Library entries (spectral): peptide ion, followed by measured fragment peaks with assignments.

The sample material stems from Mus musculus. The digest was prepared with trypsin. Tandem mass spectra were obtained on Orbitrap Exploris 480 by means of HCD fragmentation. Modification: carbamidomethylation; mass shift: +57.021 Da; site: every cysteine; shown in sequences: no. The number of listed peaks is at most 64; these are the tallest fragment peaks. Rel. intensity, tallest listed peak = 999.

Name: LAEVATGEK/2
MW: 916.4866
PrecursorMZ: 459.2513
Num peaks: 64
119.082 128
129.102 643 y1-18
130.086 112 y1-17
132.077 87
133.061 95
147.113 238 y1
157.134 701 a2
159.076 88 internal TG
173.092 49 internal AT
175.119 73
183.113 55
185.129 541 b2
185.164 60
187.071 138 internal GE
195.077 47
201.089 89 internal AE
201.123 64
212.103 51 internal ATG-18
218.151 53
226.083 54
230.114 116 internal ATG
240.098 60
240.133 57
241.083 58
243.108 46
258.108 97
258.145 134 y2-18
276.156 167 y2
296.089 59
308.171 135
314.171 134 b3
317.220 52
321.071 47
333.177 149 y3
338.099 50
359.156 62 internal ATGE
399.722 46
420.210 97
434.225 219 y4
437.739 51
447.551 66
476.245 71
492.763 78
493.259 222
501.770 52
505.263 379 y5
557.279 58
557.781 70
588.310 81
589.330 69
604.329 354 y6
615.335 487
621.804 57
659.344 97
670.378 52
688.387 297
705.301 98
715.359 164 y7-18
716.377 52
730.389 60
733.372 999 y7
799.423 63
804.409 780 y8
874.474 71
Confidence: near certain, 99%

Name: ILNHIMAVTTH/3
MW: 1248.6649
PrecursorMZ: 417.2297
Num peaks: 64
110.071 845 H immonium
113.071 157
120.081 599
129.102 280
131.082 97
136.076 320
143.117 116
147.113 162
156.077 786 y1
157.061 171
159.076 134
159.092 168
167.082 72
175.072 122
175.119 434
185.093 477
199.180 275 a2
201.124 107
213.088 230
217.135 108
219.114 84
235.082 152
251.150 101
252.110 222
255.113 185
257.125 177 y2
260.196 83
289.162 181
311.656 132
329.194 82
332.203 136
350.698 137
351.200 156
358.171 196 y3
360.189 295
365.194 314 internal LNH
400.180 176
401.696 94
401.854 78
407.738 123
450.277 70
455.234 202 y8^2+
457.236 83 y4
475.241 999
478.278 161 b4
503.745 83 y9-17^2+
512.256 216 y9^2+
522.320 70
522.766 74
523.272 165
528.277 115 y5
563.346 107
564.337 152
568.798 217 y10^2+
580.779 78
604.369 98
622.310 996
659.318 235 y6
666.339 71
674.408 192
701.399 119
719.369 135
772.397 101 y7
812.467 338
Confidence: near certain, 99%